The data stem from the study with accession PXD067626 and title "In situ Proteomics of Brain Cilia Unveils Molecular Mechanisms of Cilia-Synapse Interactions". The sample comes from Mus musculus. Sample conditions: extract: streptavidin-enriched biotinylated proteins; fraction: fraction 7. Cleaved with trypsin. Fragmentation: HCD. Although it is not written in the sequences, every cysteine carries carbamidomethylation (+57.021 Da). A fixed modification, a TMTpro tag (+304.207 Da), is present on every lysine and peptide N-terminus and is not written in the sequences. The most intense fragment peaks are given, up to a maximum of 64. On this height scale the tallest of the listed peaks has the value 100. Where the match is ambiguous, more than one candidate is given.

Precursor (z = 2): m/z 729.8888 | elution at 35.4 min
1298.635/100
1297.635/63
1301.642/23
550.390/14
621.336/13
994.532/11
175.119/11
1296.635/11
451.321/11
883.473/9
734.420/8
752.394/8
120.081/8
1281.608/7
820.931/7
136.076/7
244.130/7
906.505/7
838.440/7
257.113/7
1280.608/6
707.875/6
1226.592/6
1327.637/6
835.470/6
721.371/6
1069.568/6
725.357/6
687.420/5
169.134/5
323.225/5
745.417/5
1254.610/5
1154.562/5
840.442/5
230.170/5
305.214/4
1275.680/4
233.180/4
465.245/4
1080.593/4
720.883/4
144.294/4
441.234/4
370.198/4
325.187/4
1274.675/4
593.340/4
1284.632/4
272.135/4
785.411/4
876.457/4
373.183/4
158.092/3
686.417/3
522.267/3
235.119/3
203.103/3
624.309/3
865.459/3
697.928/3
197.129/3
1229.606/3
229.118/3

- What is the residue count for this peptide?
  A total of 10 residues.

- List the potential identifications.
  CGVITAYTNR
Match probability: 0.99

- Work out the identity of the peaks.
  [(175.119, "y1"), (624.309, "y5"), (725.357, "y6"), (838.440, "y7"), (994.532, "y9"), (465.245, "b1"), (522.267, "b2"), (621.336, "b3"), (734.420, "b4"), (835.470, "b5"), (906.505, "b6"), (1069.568, "b7"), (158.092, "y1-NH3"), (272.135, "y2-NH3"), (373.183, "y3-NH3"), (593.340, "a3"), (720.883, "precursor-H2O²⁺"), (721.371, "precursor-NH3²⁺"), (136.076, "imm(Y)"), (305.214, "intact tag")]